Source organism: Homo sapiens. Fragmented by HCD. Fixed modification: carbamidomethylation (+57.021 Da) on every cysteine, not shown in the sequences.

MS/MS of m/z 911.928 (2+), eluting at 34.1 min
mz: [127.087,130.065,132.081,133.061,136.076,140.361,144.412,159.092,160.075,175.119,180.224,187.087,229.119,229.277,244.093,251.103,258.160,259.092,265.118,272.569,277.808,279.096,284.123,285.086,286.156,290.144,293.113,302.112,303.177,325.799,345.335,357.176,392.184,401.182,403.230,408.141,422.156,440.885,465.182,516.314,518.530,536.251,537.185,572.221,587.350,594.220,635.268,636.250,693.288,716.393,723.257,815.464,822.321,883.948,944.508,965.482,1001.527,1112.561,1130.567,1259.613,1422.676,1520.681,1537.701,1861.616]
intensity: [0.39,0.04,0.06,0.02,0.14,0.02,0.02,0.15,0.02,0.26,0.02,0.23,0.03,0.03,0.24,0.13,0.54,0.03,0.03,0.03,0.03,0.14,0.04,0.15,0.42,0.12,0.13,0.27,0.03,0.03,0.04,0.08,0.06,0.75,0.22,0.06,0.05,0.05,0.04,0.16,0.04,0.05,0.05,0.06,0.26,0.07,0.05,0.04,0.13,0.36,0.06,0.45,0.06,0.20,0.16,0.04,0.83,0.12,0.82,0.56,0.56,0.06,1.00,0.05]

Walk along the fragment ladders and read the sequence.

A neutral mass of 1821.841 Da follows from the precursor at m/z 911.928 with charge 2+.

y ladder from the C-terminus, baseline water + proton = 19.018:
y1 175.119: +156.101 = R
y2 290.144: +115.025 = D
y3 403.230: +113.086 = L/I
y4 516.314: +113.084 = L/I
y5 587.350: +71.036 = A
y6 716.393: +129.043 = E
y7 815.464: +99.071 = V
y8 944.508: +129.044 = E
y9 1001.527: +57.019 = G
y10 1130.567: +129.040 = E
y11 1259.613: +129.046 = E
y12 1422.676: +163.063 = Y
y13 1537.701: +115.025 = D
The last y ion falls 285.15 short of MH+, which corresponds to a gap that fits E + R, or V + W (order open)

Series: b; read from: N-terminus; start: a proton (1.007):
b2 286.156: +285.149 = a gap that fits E + R, or V + W (order open)
b3 401.182: +115.026 = D
b5 693.288: +292.106 = a gap that fits E + Y (order open)

Sequence with mass gaps: [285.149]DYEEGEVEALLDR. L = Leu or Ile.

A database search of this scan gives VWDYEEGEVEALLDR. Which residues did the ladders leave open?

The gap of 285.149 is VW, calculated 285.148.
Total: 1821.842 Da calculated, 1821.841 Da from the precursor.

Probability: 0.99
Peak assignments:
136.076,imm(Y)
159.092,imm(W)
175.119,y1
229.119,int. EV
251.103,int. DY-CO
258.160,a2
259.092,int. EE
265.118,int. YE-CO
279.096,int. DY
286.156,b2
290.144,y2
293.113,int. YE
302.112,int. WD
401.182,b3
403.230,y3
408.141,int. DYE
422.156,int. YEE
516.314,y4
537.185,int. DYEE
587.350,y5
594.220,int. WDYE
693.288,b5
716.393,y6
815.464,y7
944.508,y8
1001.527,y9
1112.561,y10-H2O
1130.567,y10
1259.613,y11
1422.676,y12
1520.681,y13-NH3
1537.701,y13